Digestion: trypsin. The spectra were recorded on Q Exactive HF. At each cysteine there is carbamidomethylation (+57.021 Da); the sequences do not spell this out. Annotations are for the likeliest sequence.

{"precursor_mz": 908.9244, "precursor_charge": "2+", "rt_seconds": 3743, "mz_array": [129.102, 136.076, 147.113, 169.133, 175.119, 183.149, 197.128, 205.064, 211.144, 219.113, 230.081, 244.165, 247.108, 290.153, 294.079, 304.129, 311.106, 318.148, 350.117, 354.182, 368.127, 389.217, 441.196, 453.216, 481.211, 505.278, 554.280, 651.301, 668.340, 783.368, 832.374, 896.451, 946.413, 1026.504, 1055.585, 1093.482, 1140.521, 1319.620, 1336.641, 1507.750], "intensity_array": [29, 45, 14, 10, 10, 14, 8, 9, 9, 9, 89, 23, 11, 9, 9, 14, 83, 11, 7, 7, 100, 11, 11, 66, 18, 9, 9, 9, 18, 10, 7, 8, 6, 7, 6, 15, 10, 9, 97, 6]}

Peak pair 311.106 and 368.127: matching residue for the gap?
Observed difference: 57.021. Matching residue: glycine (G). Residue mass: 57.021.

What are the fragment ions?
y1 +K (147.11); y2 +P (244.17); y4 +NF (505.28); y5 +Y (668.34); y6 +D (783.37); y7 +I (896.45); y9 +DE (1140.52); y11 +PV (1336.64); b2 +YM[Oxidation] (311.11); b3 +G (368.13); b4 +I (481.21); y1-H2O (129.10); y11-NH3 (1319.62); b2-CH4SO (247.11); b3-CH4SO (304.13); b3-H2O (350.12); a4 (453.22); internal-PV-CO (169.13); internal-IP-CO (183.15); internal-PV (197.13); internal-M[Oxidation]G (205.06); internal-IP (211.14); internal-M[Oxidation]GI (318.15); internal-PVDE (441.20); internal-PVDEI (554.28); Imm-Y (136.08)

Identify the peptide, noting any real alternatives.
{"YM[Oxidation]GIPVDEIDYNFPK": "high, 99%"}

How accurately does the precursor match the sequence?
Calc. m/z 908.9267, error -2.6 ppm.

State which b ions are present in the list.
b2, b3 and b4.

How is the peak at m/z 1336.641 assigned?
It is y11 at m/z 1336.641: the last 11 residues (PVDEIDYNFPK), charge 1+.